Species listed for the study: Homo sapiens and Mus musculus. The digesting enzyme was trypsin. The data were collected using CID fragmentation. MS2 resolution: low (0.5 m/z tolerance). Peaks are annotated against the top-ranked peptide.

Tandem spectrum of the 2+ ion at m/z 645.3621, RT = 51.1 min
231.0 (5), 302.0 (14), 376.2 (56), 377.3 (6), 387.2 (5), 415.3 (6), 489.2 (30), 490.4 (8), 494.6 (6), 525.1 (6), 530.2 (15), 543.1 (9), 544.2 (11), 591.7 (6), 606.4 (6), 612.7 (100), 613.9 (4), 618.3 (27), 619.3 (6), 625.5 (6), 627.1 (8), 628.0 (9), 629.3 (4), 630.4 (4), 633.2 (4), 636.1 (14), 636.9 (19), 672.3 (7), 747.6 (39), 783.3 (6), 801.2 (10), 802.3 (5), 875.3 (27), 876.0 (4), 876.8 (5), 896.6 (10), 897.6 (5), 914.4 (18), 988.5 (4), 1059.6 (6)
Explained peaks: 376.2 y1 +K[+229.1629]; 489.2 y2 +L; 618.3 y3 +E; 747.6 y4 +E; 875.3 y5 +Q; 988.5 y6 +L; 1059.6 y7 +A; 530.2 y7++; 231.0 b2 +TE; 302.0 b3 +A; 415.3 b4 +L; 543.1 b5 +Q; 672.3 b6 +E; 801.2 b7 +E; 914.4 b8 +L; 525.1 b5-H2O; 783.3 b7-H2O; 387.2 a4; 636.1 parent-H2O++; 377.3 y1 isotope; 490.4 y2 isotope; 619.3 y3 isotope; 802.3 b7 isotope
First choice: TEALQEELK[+229.1629]
Certainty: confident, 99%
Mods: a TMT 6/10/11-plex tag on K9 | Calculated monoisotopic mass: 1288.7077 Da | Precursor mass error: +1.5 ppm | Backbone bonds with an ion: 7 of 8 | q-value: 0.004 | Stretches of unproven order: T1-E2